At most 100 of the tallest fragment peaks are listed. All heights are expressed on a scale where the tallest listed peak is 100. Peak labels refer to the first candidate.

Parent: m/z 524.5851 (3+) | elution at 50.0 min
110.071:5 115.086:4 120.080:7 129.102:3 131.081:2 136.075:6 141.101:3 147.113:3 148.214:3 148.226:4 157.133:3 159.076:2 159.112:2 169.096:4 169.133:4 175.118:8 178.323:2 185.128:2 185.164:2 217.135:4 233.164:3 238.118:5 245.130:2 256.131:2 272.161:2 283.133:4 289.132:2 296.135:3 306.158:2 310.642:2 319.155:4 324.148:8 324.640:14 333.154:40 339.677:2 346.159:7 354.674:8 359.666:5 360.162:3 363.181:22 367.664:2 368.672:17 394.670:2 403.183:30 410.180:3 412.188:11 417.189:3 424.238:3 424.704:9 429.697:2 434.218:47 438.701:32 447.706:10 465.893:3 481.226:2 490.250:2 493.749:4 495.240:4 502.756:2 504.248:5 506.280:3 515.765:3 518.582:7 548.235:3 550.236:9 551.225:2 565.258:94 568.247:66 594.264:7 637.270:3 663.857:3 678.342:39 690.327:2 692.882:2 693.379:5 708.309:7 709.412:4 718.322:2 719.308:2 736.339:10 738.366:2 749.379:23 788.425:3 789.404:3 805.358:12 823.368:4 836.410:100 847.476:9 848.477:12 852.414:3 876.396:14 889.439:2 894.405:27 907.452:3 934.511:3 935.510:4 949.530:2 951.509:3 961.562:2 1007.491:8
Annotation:
y(8)+ 836.410
y(5)+ 565.258
b(6)+ 568.247
y(4)+ 434.218
b(7)++ 333.154
y(6)+ 678.342
b(10)-H2O++ 438.701
b(9)-H2O++ 403.183
b(10)+ 894.405
y(7)+ 749.379
y(3)+ 363.181
b(8)++ 368.672
b(10)-H2O+ 876.396
b(7)-NH3++ 324.640
b(9)-H2O+ 805.358
b(9)++ 412.188
b(10)++ 447.706
b(8)+ 736.339
b(6)-H2O+ 550.236
y(1)+ 175.118
b(11)+ 1007.491
b(7)-H2O++ 324.148
p-H2O+++ 518.582
b(8)-H2O++ 359.666
b(11)++ 504.248
internal PAS-H2O 238.118
immonium H 110.071
b(9)+ 823.368
internal PA 169.096
b(11)-H2O++ 495.240
y(10)-H2O++ 493.749
internal IM-CO 217.135
y(5)++ 283.133
internal PA-CO 141.101
internal HGTN 410.180
internal AI-CO 157.133
b(3)+ 296.135
b(8)-NH3++ 360.162
y(9)+ 907.452
y(5)-NH3+ 548.235
y(4)-NH3+ 417.189
y(2)+ 306.158
y(6)++ 339.677
b(2)+ 159.076
y(10)++ 502.756
b(8)-H2O+ 718.322
internal AI 185.128
internal SAI 272.161
a(2)+ 131.081
internal PAS 256.131
b(6)-NH3+ 551.225
y(9)-H2O+ 889.439
y(2)-NH3+ 289.132
internal IM 245.130
b(8)-NH3+ 719.308
Proposed peptide: SAHGTNPASAIMAGMR, confident, 99%
Precursor error: -0.6 ppm
Bonds covered: 12 of 15
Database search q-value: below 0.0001
Cleavage: one end was not made by the enzyme
Stretches of unproven order: S1-A2, G4-N6

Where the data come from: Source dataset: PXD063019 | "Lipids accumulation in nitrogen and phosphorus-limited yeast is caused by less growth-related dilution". Organisms in this study: Yarrowia lipolytica and Rhodotorula toruloides. Conditions of this sample: strain: IFO0880; material: cells; method: label-free data-dependent acquisition, Orbitrap Fusion Lumos. The proteins were cleaved with trypsin. Fragmentation used: HCD.